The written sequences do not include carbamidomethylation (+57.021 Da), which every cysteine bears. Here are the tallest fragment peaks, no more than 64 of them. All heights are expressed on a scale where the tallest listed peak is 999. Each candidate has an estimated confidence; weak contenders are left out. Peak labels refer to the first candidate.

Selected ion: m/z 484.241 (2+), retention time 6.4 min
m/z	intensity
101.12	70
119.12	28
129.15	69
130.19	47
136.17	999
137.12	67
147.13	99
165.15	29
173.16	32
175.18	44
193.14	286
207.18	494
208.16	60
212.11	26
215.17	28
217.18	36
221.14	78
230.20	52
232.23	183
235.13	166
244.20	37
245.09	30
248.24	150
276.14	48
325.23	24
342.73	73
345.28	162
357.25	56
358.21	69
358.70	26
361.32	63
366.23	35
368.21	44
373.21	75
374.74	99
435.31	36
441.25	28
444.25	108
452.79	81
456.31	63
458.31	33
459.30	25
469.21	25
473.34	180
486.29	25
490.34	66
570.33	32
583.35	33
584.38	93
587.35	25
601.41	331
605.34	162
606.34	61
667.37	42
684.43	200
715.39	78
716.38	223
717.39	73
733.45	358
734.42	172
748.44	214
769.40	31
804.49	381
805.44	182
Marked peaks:
147.13  y1 +K
248.24  y2 +T
361.32  y3 +I
490.34  y4 +E
605.34  y5 +D
733.45  y6 +Q
804.49  y7 +A
235.13  b2 +YA
129.15  y1-H2O
230.20  y2-H2O
473.34  y4-NH3
587.35  y5-H2O
715.39  y6-H2O
716.38  y6-NH3
217.18  b2-H2O
345.28  b3-H2O
207.18  a2
606.34  y5 iso1
717.39  y6-NH3 iso1
734.42  y6 iso1
805.44  y7 iso1
Call: YAQDEITK, confident, 99%
Mods: none
Calculated mass: 966.4658 Da
Explained intensity: 45%
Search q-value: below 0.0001
Precursor neutral mass: 966.467 Da

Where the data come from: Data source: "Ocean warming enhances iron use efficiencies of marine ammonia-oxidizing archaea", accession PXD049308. The sample under study is from Nitrosopumilus maritimus SCM1. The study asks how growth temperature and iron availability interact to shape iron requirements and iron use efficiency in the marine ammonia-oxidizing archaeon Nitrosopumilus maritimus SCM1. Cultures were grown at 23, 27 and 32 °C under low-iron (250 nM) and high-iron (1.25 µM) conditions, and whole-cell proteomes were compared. Conditions of this sample: strain: SCM1; material: whole cells; medium: trace metal clean medium with 1 mM ammonia. Proteins were cut into peptides with trypsin. The measurements were made on Orbitrap Fusion. Fragment tolerance: 0.5 m/z.